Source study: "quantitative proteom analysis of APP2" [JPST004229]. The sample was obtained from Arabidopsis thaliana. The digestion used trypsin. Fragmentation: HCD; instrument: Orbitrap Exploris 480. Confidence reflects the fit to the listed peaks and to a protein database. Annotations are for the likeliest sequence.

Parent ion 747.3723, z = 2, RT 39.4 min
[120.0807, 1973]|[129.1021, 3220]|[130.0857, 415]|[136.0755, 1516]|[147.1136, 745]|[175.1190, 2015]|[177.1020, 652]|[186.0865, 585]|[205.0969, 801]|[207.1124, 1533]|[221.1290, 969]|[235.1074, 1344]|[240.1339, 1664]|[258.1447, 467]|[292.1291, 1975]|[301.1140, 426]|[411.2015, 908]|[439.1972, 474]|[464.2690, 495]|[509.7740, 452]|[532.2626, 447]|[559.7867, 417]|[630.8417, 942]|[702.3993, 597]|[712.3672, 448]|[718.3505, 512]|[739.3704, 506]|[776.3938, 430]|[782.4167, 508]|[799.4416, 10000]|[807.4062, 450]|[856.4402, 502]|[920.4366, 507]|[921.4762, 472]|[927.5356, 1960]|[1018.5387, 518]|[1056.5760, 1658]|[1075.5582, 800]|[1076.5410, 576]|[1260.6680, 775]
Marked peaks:
mz,ion
175.1190,y1
776.3938,y6
559.7867,y9++
718.3505,b6
120.0807,immonium F
Ranked matches: {"IFDRADEFVPER": 0.90}
PTMs: none; Share of listed intensity explained: 12%; Bonds covered: 3 of 11; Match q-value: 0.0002; Precursor neutral mass: 1492.730 Da; Residues whose order the peaks leave open: I1-D3, R4-D6, E7-E11